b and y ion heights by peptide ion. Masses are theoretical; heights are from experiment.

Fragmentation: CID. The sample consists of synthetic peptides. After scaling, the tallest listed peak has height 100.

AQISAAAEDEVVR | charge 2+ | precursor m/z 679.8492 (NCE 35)
200.103  8 = b2
274.187  8 = y2
313.187  15 = b3
373.256  8 = y3
400.219  7 = b4
471.256  13 = b5
480.243  3 = y9^2
502.298  11 = y4
542.293  22 = b6
580.301  24 = y11^2
613.330  18 = b7
617.325  29 = y5
644.331  1 = y12^2
742.373  13 = b8
746.368  62 = y6
817.405  100 = y7
857.400  6 = b9
888.442  100 = y8
959.479  43 = y9
986.443  6 = b10
1046.511  90 = y10
1085.511  11 = b11
1159.595  56 = y11
1184.579  13 = b12

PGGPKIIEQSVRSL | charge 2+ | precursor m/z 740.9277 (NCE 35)
309.156  2 = b4
375.235  6 = y3
396.734  4 = b8^2
437.251  18 = b5
474.303  5 = y4
522.806  1 = y9^2
550.335  11 = b6
561.336  14 = y5
586.854  2 = y10^2
631.864  35 = b12^2
635.380  14 = y11^2
663.419  34 = b7
675.380  9 = b13^2
689.394  33 = y6
692.401  23 = y13^2
792.461  17 = b8
818.437  41 = y7
920.520  8 = b9
931.521  100 = y8
1007.552  4 = b10
1044.605  43 = y9
1106.620  6 = b11
1172.700  3 = y10
1269.753  4 = y11
1326.774  2 = y12
1383.795  2 = y13

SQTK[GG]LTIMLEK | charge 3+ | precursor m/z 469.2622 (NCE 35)
147.113  3 = y1
216.098  33 = b2
260.644  5 = y4^2
276.155  6 = y2
280.145  5 = b4^2
317.146  28 = b3
336.687  29 = b5^2
367.709  28 = y6^2
387.211  49 = b6^2
389.239  32 = y3
424.252  13 = y7^2
443.753  64 = b7^2
509.273  9 = b8^2
520.280  94 = y4
545.320  13 = y8^2
559.283  8 = b4
565.816  8 = b9^2
595.844  100 = y9^2
630.337  9 = b10^2
633.364  78 = y5
659.874  4 = y10^2
672.367  17 = b5
734.412  50 = y6
773.415  10 = b6
847.496  6 = y7
886.499  5 = b7

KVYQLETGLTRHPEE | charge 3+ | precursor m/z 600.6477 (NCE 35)
228.171  3 = b2
260.150  1 = b4^2
277.103  2 = y2
374.156  33 = y3
384.685  2 = y6^2
391.234  2 = b3
431.737  1 = b7^2
441.227  3 = y7^2
460.248  2 = b8^2
469.738  4 = y8^2
511.215  6 = y4
516.790  3 = b9^2
519.293  9 = b4
520.262  17 = y9^2
567.314  6 = b10^2
584.783  13 = y10^2
632.377  6 = b5
641.325  11 = y11^2
645.364  10 = b11^2
667.316  5 = y5
705.355  19 = y12^2
713.894  52 = b12^2
761.419  8 = b6
762.420  23 = b13^2
768.363  13 = y6
786.886  90 = y13^2
826.941  6 = b14^2
836.420  100 = y14^2
862.467  2 = b7
881.448  3 = y7
919.488  5 = b8
938.469  5 = y8
1032.572  2 = b9
1039.517  4 = y9

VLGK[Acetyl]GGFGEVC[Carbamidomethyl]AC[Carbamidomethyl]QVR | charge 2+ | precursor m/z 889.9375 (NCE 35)
274.187  3 = y2
402.246  9 = y3
440.287  11 = b4
497.308  6 = b5
554.330  4 = b6
562.277  22 = y4
633.314  24 = y5
641.787  2 = y11^2
670.298  9 = y12^2
689.318  6 = b13^2
701.398  18 = b7
755.350  16 = y13^2
758.420  4 = b8
783.861  100 = y14^2
793.344  77 = y6
840.403  16 = y15^2
892.413  3 = y7
986.531  27 = b10
1021.455  17 = y8
1078.477  84 = y9
1146.561  10 = b11
1217.598  9 = b12
1225.545  22 = y10
1282.567  26 = y11
1339.588  83 = y12
1377.629  6 = b13
1505.688  5 = b14
1509.694  2 = y13
1566.715  4 = y14
1604.756  15 = b15

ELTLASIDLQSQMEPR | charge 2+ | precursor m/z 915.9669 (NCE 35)
272.172  36 = y2
344.182  5 = b3
401.214  30 = y3
457.266  2 = b4
494.748  2 = y8^2
528.303  9 = b5
532.255  34 = y4
552.261  2 = y9^2
608.803  5 = y10^2
615.335  9 = b6
652.319  5 = y11^2
660.313  25 = y5
687.838  14 = y12^2
728.419  16 = b7
744.380  20 = y13^2
747.345  82 = y6
794.904  18 = y14^2
843.446  34 = b8
851.446  34 = y15^2
875.404  73 = y7
956.530  14 = b9
988.488  30 = y8
1084.589  25 = b10
1103.515  100 = y9
1171.620  16 = b11
1216.599  27 = y10
1299.679  16 = b12
1303.631  57 = y11
1374.668  23 = y12
1430.720  23 = b13
1559.762  68 = b14
1588.800  9 = y14
1656.815  7 = b15